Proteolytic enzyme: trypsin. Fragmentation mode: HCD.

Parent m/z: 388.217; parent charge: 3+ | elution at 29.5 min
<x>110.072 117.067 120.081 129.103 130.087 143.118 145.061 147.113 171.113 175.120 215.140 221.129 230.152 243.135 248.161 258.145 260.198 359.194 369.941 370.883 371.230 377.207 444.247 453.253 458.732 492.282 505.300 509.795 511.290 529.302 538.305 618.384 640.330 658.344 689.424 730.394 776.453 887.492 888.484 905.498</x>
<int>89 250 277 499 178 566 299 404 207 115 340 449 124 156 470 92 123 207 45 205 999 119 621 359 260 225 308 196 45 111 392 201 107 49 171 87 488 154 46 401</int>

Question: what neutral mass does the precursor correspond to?
M = (m/z − 1.00728) × 3 = 1161.629 Da.

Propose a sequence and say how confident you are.
SGIESALKETK, probability 99%

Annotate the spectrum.
- 117.067: a2
- 129.103: y1-H2O
- 130.087: y1-NH3
- 143.118: internal GI-CO
- 145.061: b2
- 147.113: y1
- 171.113: internal GI
- 215.140: internal IE-CO
- 230.152: a3
- 243.135: internal IE
- 248.161: y2
- 258.145: b3
- 359.194: y3-H2O
- 371.230: internal LKE
- 377.207: y3
- 444.247: y8-H2O²⁺
- 453.253: y8²⁺
- 505.300: y4
- 509.795: y9²⁺
- 529.302: y10-H2O²⁺
- 538.305: y10²⁺
- 618.384: y5
- 640.330: b7-H2O
- 658.344: b7
- 689.424: y6
- 776.453: y7
- 887.492: y8-H2O
- 905.498: y8